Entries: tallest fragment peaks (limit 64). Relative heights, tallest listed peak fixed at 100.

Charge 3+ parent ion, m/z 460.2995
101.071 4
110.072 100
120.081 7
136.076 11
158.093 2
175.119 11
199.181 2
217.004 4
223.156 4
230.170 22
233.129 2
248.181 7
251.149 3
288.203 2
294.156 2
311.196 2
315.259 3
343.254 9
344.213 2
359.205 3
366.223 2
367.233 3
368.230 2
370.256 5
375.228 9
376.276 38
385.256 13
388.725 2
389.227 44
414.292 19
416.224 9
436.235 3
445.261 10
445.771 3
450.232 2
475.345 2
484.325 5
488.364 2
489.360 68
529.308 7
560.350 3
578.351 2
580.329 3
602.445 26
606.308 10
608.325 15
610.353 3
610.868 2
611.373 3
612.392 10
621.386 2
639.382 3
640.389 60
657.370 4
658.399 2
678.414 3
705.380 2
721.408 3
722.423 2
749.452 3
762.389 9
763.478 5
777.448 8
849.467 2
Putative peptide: (+229.16)-LAPEHIIK(+229.16) (99%)
Mods: a TMT 6/10/11-plex tag on the N-terminus and a TMT 6/10/11-plex tag on K8
Molecular formula: C59[13C]8H113N13[15N]2O15
Monoisotopic mass: 1377.8750 Da
Intensity explained: 67%
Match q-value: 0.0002
Taxon: Rattus norvegicus
Measured neutral mass: 1377.877 Da
Order taken from the database: P3-E4
Fragment ions: 110.072 [H immonium] | 223.156 [int. HI-CO] | 230.170 [cleaved tag] | 251.149 [int. HI] | 315.259 [a1+] | 343.254 [b1+] | 370.256 [y4++] | 376.276 [y1+] | 389.227 [b5++] | 414.292 [b2+] | 445.771 [b6++] | 489.360 [y2+] | 602.445 [y3+] | 612.392 [a4+] | 640.389 [b4+] | 749.452 [a5+] | 777.448 [b5+]

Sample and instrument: Sample source (organism): Rattus norvegicus. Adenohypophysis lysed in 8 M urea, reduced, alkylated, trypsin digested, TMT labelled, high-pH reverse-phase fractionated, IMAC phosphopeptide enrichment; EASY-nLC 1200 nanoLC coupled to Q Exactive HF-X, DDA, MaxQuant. Sample conditions: material: adenohypophysis; multiplexed conditions: negative control and GnRH (gonadorelin) treated. Peptides were produced with trypsin as the protease. The fragments were produced by HCD.